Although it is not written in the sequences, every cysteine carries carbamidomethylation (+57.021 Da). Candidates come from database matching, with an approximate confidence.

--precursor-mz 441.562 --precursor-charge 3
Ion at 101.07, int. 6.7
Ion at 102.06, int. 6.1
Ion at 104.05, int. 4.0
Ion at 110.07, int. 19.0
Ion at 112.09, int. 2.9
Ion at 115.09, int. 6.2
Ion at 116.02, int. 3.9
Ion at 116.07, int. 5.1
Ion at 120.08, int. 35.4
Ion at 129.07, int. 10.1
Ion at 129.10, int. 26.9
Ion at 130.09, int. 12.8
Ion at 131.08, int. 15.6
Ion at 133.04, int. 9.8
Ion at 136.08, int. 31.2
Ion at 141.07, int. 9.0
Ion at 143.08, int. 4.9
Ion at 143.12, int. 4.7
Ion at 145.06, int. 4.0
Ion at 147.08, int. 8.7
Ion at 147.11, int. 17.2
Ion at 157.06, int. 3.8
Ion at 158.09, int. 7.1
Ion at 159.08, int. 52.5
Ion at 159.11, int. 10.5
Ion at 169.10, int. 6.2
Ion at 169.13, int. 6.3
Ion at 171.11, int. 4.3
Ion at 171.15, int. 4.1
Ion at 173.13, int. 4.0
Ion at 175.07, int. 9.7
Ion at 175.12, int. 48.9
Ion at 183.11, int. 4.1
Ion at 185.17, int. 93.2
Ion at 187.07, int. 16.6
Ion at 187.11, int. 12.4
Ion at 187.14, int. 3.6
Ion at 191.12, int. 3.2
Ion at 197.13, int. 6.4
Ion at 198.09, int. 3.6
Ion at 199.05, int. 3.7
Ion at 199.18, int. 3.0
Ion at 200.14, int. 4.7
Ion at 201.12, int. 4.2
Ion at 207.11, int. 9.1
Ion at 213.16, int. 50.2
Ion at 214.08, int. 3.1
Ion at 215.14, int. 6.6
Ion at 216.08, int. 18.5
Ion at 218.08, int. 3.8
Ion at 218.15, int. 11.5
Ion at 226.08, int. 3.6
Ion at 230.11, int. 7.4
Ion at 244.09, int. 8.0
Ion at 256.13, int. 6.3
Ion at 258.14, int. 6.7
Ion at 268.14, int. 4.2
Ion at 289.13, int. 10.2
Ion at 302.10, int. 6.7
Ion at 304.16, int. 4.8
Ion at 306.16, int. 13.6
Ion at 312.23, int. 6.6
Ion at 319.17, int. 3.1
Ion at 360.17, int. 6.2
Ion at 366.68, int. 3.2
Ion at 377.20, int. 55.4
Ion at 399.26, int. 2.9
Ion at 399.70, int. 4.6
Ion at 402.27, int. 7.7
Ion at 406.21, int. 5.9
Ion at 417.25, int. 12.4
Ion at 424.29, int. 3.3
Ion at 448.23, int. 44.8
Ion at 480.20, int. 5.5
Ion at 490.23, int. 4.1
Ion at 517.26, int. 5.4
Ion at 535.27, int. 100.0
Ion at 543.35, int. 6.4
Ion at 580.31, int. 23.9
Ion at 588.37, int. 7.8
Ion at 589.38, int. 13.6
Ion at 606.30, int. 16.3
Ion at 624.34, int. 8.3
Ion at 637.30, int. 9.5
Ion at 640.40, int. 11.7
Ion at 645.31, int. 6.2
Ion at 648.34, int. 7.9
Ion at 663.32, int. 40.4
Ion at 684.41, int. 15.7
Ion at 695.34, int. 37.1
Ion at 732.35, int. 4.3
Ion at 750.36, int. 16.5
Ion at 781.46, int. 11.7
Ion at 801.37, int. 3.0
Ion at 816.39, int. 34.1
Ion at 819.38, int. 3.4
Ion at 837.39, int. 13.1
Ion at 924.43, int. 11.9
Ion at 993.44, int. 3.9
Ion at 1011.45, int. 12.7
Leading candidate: VIVSSSSGASAAMR - 99%
Mods: none
Monoisotopic mass: 1321.6660 Da
Matched intensity: 57%
Backbone bonds with an ion: 12 of 13
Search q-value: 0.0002
From protein: Acetyl-CoA carboxylase, putative (Tb08.10K10.720, Q57YR7)
Taxon: Trypanosoma brucei
Order not shown by the fragments: V1-I2
Fragment matches:
* 175.12 = y1+
* 306.16 = y2+
* 377.20 = y3+
* 448.23 = y4+
* 535.27 = y5+
* 268.14 = y5++
* 606.30 = y6+
* 663.32 = y7+
* 750.36 = y8+
* 837.39 = y9+
* 924.43 = y10+
* 1011.45 = y11+
* 213.16 = b2+
* 312.23 = b3+
* 399.26 = b4+
* 158.09 = y1-NH3+
* 289.13 = y2-NH3+
* 360.17 = y3-NH3+
* 517.26 = y5-H2O+
* 645.31 = y7-H2O+
* 732.35 = y8-H2O+
* 366.68 = y8-H2O++
* 819.38 = y9-H2O+
* 993.44 = y11-H2O+
* 185.17 = a2+
* 101.07 = int. GA-CO
* 115.09 = int. AA-CO
* 129.07 = int. GA
* 131.08 = int. AS-CO
* 141.07 = int. AS-H2O
* 143.08 = int. AA
* 145.06 = int. SG
* 147.08 = int. SS-CO
* 157.06 = int. SS-H2O
* 159.08 = int. AS
* 159.11 = int. VS-CO
* 169.10 = int. VS-H2O
* 175.07 = int. SS
* 187.11 = int. VS
* 230.11 = int. ASA
* 104.05 = Imm-M
* 112.09 = Imm-R-NH3

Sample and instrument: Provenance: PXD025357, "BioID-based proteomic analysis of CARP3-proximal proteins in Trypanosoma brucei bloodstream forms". The sample was sourced from Trypanosoma brucei. Conditions of this sample: material: cells; time: bloodstream form. Digest: trypsin. The data come from Q Exactive. Where isotope peaks gave a fragment's charge, it was converted to its singly charged m/z.